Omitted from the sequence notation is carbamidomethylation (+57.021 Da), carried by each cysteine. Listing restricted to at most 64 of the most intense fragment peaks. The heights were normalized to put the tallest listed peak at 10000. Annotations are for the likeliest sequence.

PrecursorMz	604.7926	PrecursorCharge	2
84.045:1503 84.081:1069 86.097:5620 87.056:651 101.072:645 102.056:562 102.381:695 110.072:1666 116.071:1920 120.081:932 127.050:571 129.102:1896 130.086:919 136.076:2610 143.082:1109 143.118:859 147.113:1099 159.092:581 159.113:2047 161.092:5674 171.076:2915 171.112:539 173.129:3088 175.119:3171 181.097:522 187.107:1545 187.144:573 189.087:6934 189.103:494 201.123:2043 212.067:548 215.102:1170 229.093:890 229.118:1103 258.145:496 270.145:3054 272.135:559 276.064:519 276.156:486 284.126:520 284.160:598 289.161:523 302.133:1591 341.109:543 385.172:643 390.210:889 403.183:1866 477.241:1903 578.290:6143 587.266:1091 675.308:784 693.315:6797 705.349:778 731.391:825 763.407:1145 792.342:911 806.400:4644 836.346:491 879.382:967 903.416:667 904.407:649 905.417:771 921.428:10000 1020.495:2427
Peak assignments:
  86.10 L/I immonium
  87.06 N immonium
  159.11 int(SV-CO)
  161.09 a2
  171.08 b2-H2O
  175.12 y1
  187.11 int(SV)
  189.09 b2
  201.12 int(DL-CO)
  215.10 int(VD)
  229.12 int(DL)
  270.15 b3-H2O
  272.14 y2-NH3
  284.13 int(SVD-H2O)
  289.16 y2
  302.13 int(SVD)
  385.17 b4-H2O
  390.21 y3
  403.18 b4
  477.24 y4
  578.29 y5
  675.31 y6-H2O
  693.32 y6
  806.40 y7
  903.42 y8-H2O
  904.41 y8-NH3
  921.43 y8
  1020.50 y9
Match: TSVDLDTSTNR (0.99)
Elemental formula: C47H81N15O22 | Mass error: +2.1 ppm | Neutral mass: 1207.571 Da

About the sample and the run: Cleavage enzyme: trypsin. Fragmentation by HCD.